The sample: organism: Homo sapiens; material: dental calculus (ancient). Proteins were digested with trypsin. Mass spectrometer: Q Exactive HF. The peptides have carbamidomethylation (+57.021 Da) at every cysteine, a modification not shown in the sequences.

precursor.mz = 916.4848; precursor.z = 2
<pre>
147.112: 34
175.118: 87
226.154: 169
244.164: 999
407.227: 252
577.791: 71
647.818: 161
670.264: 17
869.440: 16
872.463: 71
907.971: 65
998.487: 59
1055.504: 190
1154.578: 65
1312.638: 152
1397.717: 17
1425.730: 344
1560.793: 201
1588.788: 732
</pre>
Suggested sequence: RAGGEVEAVEGVTGLYPK
Assignment confidence: 90%
Mods: none | Elemental formula: C80H130N22O27 | Mass error: +4.1 ppm | Bonds covered: 8 of 17 | Neutral mass: 1830.955 Da
Annotated peaks: 147.112 y(1), 226.154 y(2)-H2O, 244.164 y(2), 407.227 y(3), 577.791 b(12)++, 647.818 b(14)-H2O++, 869.440 b(9), 907.971 parent-NH3++, 998.487 b(10), 1055.504 b(11), 1154.578 b(12), 1312.638 b(14), 1425.730 b(15), 1560.793 a(16), 1588.788 b(16)